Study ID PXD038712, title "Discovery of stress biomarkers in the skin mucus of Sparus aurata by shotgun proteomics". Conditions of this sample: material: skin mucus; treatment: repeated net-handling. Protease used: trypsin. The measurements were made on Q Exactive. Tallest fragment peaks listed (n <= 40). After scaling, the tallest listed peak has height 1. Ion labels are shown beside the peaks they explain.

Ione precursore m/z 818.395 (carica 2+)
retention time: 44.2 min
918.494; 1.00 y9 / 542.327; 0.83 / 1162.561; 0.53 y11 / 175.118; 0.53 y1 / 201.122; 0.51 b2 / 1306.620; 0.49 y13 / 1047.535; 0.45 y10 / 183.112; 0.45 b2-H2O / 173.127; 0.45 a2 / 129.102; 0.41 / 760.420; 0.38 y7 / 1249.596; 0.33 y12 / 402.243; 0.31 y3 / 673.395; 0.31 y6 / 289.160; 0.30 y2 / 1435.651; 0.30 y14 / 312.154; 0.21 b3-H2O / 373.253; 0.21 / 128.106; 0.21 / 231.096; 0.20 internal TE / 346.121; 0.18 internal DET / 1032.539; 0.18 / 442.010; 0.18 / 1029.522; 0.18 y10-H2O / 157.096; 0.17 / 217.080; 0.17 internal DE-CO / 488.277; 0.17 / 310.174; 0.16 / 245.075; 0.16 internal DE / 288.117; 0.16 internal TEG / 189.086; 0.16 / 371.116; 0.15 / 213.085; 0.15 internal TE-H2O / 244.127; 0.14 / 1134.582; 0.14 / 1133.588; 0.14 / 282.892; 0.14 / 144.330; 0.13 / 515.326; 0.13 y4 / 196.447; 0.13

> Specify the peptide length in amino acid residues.
Residue count: 16.

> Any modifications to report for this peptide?
Modifications to report: none.

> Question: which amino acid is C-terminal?
Residue: arginine (R).

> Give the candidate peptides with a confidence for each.
VTEGSDETGSGTLLNR (near certain)